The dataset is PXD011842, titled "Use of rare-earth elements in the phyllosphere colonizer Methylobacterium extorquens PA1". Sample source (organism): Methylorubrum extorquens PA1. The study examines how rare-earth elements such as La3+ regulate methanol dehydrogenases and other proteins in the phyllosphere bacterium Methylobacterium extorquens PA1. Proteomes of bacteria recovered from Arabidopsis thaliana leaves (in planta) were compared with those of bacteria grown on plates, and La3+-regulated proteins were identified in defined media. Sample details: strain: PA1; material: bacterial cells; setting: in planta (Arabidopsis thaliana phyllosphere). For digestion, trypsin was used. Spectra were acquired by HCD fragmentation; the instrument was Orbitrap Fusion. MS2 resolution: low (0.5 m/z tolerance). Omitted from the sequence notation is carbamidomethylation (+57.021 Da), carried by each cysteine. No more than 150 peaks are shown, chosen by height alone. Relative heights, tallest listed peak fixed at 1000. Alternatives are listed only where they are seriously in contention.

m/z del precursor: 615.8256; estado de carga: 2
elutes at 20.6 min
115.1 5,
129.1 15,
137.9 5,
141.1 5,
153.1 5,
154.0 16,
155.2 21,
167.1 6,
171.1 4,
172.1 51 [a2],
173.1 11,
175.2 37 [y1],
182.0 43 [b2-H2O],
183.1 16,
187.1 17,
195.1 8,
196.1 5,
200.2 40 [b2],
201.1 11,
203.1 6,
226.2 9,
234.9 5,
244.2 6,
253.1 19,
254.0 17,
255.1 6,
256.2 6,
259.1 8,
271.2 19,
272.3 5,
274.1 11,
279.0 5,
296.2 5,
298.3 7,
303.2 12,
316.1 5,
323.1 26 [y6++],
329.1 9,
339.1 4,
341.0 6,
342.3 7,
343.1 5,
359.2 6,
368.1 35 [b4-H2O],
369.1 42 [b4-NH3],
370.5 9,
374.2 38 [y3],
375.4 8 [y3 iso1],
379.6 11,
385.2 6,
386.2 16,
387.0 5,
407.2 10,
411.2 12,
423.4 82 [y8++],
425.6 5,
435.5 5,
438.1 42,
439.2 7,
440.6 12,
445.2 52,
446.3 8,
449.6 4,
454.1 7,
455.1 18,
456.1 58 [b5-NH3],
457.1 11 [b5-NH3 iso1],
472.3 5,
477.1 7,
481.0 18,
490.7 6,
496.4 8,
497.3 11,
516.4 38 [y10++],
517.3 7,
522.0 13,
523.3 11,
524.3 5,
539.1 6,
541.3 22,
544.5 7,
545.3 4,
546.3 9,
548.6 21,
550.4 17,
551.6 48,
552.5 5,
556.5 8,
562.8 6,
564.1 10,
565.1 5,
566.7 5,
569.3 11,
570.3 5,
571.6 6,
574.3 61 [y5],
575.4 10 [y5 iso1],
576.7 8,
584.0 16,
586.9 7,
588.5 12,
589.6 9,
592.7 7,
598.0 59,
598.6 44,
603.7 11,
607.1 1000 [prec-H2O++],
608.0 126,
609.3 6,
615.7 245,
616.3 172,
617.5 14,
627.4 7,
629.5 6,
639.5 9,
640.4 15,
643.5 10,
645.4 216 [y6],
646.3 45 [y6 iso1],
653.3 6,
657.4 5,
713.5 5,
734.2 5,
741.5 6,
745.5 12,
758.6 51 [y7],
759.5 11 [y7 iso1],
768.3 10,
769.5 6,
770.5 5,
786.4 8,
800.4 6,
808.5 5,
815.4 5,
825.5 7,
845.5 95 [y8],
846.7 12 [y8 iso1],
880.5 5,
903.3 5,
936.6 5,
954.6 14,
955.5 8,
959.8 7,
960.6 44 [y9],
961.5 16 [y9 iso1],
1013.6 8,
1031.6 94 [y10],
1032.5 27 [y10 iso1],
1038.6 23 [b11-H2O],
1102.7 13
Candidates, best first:
#1 QAADSIAEAAKR, probability 99%
Modified residues: none; Explained intensity: 55%; Bonds covered: 8 of 11; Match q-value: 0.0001; Species: Methylorubrum extorquens; Residues the ladder does not order: Q1-A2, E8-A9, A10-K11